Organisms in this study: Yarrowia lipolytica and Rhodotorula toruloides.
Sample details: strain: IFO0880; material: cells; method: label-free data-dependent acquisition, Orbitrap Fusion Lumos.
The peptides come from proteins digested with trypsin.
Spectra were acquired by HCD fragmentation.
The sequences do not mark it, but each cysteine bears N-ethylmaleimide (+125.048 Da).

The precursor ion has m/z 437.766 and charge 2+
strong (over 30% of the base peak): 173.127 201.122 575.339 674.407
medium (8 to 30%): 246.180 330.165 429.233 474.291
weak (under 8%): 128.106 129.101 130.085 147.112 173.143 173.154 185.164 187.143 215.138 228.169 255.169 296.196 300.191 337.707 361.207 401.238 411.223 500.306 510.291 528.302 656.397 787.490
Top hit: SLVTLDVK (strong, 95%); else SIVTLDVK (very weak, 5%)
These differ only by I and L, which have the same mass.
Chemical formula: C39H71N9O13
Explained intensity: 95%
Bond coverage: 7 of 7
Residues the ladder does not order: none
Ions assigned under the best match:
- y1-H2O+, 129.101
- y1-NH3+, 130.085
- y1+, 147.112
- a2+, 173.127
- int. TL-CO, 187.143
- b2+, 201.122
- int. TL, 215.138
- y2-H2O+, 228.169
- y2+, 246.180
- b3+, 300.191
- int. TLD, 330.165
- y6++, 337.707
- y3+, 361.207
- b4+, 401.238
- int. VTLD, 429.233
- y4+, 474.291
- y5+, 575.339
- y6-H2O+, 656.397
- y6+, 674.407
- y7+, 787.490